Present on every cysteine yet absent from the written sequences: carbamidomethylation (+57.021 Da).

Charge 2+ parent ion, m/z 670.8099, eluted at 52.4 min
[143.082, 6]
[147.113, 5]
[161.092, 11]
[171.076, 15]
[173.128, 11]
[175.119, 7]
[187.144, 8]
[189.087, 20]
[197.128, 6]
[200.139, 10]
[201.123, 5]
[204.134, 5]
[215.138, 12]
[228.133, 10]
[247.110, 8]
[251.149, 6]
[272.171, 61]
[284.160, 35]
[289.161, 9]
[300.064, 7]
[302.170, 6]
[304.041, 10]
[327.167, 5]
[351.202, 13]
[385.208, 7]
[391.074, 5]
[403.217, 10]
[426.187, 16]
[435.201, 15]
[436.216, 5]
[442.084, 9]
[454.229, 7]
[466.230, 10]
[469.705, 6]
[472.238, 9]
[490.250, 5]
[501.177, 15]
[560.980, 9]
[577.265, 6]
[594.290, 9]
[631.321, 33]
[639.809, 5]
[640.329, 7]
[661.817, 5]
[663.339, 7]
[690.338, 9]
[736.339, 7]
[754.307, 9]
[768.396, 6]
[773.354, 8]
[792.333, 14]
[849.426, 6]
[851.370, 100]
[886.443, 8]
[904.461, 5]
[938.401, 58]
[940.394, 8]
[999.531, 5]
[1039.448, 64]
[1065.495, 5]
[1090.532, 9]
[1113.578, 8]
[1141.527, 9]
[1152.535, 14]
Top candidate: STLTSPCQDFGK
Est. probability: 0.99
Backbone bonds with an ion: 9 of 11
Annotated peaks:
[143.082, 6] ?
[147.113, 5] y1
[161.092, 11] a2
[171.076, 15] b2-H2O
[173.128, 11] ?
[175.119, 7] ?
[187.144, 8] internal TL-CO
[189.087, 20] b2
[197.128, 6] internal TL-H2O
[200.139, 10] ?
[201.123, 5] ?
[204.134, 5] y2
[215.138, 12] internal TL
[228.133, 10] ?
[247.110, 8] ?
[251.149, 6] ?
[272.171, 61] ?
[284.160, 35] b3-H2O
[289.161, 9] ?
[300.064, 7] ?
[302.170, 6] b3
[304.041, 10] ?
[327.167, 5] ?
[351.202, 13] y3
[385.208, 7] b4-H2O
[391.074, 5] ?
[403.217, 10] b4
[426.187, 16] y7 2+
[435.201, 15] ?
[436.216, 5] ?
[442.084, 9] ?
[454.229, 7] ?
[466.230, 10] y4
[469.705, 6] y8 2+
[472.238, 9] b5-H2O
[490.250, 5] b5
[501.177, 15] internal PCQD
[560.980, 9] ?
[577.265, 6] y5-NH3
[594.290, 9] y5
[631.321, 33] ?
[639.809, 5] ?
[640.329, 7] ?
[661.817, 5] ?
[663.339, 7] ?
[690.338, 9] ?
[736.339, 7] ?
[754.307, 9] ?
[768.396, 6] ?
[773.354, 8] ?
[792.333, 14] ?
[849.426, 6] ?
[851.370, 100] y7
[886.443, 8] ?
[904.461, 5] ?
[938.401, 58] y8
[940.394, 8] ?
[999.531, 5] ?
[1039.448, 64] y9
[1065.495, 5] ?
[1090.532, 9] ?
[1113.578, 8] ?
[1141.527, 9] ?
[1152.535, 14] y10

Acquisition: The biological source of the sample is Homo sapiens. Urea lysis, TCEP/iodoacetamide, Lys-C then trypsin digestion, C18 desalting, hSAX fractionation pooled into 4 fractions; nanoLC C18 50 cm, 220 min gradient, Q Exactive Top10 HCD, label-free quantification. The spectra were recorded with HCD fragmentation.